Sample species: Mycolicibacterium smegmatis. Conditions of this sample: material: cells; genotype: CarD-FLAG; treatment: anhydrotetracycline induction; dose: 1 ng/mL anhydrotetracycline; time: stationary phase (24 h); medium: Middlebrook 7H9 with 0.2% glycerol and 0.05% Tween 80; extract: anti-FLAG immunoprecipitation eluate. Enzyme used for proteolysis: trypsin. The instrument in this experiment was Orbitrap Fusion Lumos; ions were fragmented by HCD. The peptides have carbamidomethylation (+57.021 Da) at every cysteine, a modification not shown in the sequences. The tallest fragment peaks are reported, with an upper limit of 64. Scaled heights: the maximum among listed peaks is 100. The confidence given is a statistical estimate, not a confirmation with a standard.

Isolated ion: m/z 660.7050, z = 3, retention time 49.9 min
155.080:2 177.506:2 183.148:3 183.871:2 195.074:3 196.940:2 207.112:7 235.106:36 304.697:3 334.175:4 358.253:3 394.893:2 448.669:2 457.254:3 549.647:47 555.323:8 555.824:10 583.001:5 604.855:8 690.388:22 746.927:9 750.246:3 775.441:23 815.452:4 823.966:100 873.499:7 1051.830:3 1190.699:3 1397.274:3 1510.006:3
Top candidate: YAVPGLGNVPLETGPLARR
Probability correct: 0.90
Not ruled out: none
Elemental formula: C89H146N26O25 | Calculated monoisotopic mass: 1979.0952 Da | Share of listed intensity explained: 87% | Bonds covered: 7 of 18 | Observed mass: 1979.093 Da
Peak identities: 555.323 [y10^2] | 604.855 [y11^2 +V] | 690.388 [y13^2 +GN] | 746.927 [y14^2 +L] | 775.441 [y15^2 +G] | 823.966 [y16^2 +P] | 549.647 [y16^3] | 873.499 [y17^2 +V] | 235.106 [b2 +YA] | 334.175 [b3 +V] | 1190.699 [y11-18] | 815.452 [y16-17^2] | 207.112 [a2] | 155.080 [internal PG] | 555.824 [y10^2+i]